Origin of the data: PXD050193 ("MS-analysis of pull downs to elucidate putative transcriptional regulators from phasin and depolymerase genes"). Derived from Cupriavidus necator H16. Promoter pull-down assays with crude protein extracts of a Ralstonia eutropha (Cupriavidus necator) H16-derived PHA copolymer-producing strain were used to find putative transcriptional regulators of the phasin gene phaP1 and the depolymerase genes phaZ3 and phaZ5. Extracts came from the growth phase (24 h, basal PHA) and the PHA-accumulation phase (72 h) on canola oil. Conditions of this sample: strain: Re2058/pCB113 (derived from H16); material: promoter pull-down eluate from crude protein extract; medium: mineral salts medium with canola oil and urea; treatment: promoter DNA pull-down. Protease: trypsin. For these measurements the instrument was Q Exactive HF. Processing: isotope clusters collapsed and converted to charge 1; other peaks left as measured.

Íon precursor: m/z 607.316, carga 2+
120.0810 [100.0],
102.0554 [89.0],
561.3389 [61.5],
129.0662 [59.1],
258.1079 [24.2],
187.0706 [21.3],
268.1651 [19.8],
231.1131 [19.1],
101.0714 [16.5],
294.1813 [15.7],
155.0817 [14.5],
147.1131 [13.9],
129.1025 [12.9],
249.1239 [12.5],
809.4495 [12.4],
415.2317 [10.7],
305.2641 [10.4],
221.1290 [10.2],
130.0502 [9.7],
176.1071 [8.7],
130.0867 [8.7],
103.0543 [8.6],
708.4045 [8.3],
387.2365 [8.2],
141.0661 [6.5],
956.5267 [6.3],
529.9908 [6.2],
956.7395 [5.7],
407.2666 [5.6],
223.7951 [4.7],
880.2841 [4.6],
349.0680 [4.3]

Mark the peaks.
101.0714 a2, 102.0554 immonium E, 120.0810 immonium F, 129.0662 b2, 129.1025 y1-H2O, 130.0867 y1-NH3, 147.1131 y1, 155.0817 internal PG, 187.0706 internal GE, 221.1290 internal FT-CO, 231.1131 internal FT-H2O, 249.1239 internal FT, 258.1079 b3, 268.1651 internal PGL, 294.1813 y2, 407.2666 y3, 415.2317 internal FPGL, 561.3389 y5, 708.4045 y6, 809.4495 y7, 956.5267 y8

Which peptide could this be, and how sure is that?
AGEFTFPGLFK - secure

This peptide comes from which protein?
DNA-binding protein (PHG287, Q7WX55), residues 90 to 100.

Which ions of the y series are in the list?
y1, y2, y3, y5, y6, y7 and y8.